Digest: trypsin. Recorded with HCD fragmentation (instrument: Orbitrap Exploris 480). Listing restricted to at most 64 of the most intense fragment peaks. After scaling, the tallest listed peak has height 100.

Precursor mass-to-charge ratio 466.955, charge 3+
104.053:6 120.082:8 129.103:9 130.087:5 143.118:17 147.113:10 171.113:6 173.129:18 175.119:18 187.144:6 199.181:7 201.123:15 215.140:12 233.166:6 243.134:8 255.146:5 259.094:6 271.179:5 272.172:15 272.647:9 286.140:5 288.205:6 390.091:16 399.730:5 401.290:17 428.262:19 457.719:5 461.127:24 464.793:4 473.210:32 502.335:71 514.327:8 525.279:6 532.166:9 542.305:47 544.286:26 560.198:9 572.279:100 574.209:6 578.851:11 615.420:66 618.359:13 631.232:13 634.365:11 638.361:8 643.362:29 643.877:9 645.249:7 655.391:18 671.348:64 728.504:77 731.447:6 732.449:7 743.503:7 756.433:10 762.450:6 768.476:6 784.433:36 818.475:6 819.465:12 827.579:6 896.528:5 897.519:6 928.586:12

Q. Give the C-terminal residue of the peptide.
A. R, arginine.

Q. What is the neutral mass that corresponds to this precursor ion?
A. Result 1397.843 Da; calc: (m/z − 1.00728) × 3.

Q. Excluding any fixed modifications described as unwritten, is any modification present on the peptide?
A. No modifications to list.

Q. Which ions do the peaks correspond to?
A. 175.119 -> y(1)+ +R, 288.205 -> y(2)+ +L, 401.290 -> y(3)+ +I, 502.335 -> y(4)+ +T, 615.420 -> y(5)+ +I, 728.504 -> y(6)+ +I, 827.579 -> y(7)+ +V, 473.210 -> b(4)+, 572.279 -> b(5)+ +V, 671.348 -> b(6)+ +V, 784.433 -> b(7)+ +I, 897.519 -> b(8)+ +I, 271.179 -> y(2)-NH3+, 544.286 -> a(5)+, 756.433 -> a(7)+, 187.144 -> internal IT-CO, 215.140 -> internal IT

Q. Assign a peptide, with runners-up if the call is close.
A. DRSNVVIITILR - 0.99